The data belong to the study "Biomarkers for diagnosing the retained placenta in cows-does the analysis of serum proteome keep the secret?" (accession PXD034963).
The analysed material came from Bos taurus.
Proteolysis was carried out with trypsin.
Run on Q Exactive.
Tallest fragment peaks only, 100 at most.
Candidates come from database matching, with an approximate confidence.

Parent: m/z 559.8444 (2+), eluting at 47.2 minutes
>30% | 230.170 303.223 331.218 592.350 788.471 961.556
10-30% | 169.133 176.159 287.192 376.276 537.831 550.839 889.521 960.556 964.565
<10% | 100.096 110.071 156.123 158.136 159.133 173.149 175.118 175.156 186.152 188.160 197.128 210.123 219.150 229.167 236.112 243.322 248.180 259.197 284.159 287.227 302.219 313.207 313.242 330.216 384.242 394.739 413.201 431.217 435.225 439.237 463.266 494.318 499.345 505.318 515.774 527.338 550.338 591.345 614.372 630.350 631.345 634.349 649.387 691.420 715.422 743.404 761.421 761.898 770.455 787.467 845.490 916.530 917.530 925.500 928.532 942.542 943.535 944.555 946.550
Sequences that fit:
1. TISK[+229.1629]ERR, 35%
2. something else, 65%
Peak identities: cleaved tag = 230.170 | b5 = 788.471 | y2 = 331.218 | precursor-H2O 2+ = 550.839 | b2-H2O = 197.128 | b5 2+ = 394.739 | b5-H2O = 770.455 | b6 = 944.555 | b4 2+ = 330.216 | b3-H2O = 284.159 | y1 = 175.118 | y2-H2O = 313.207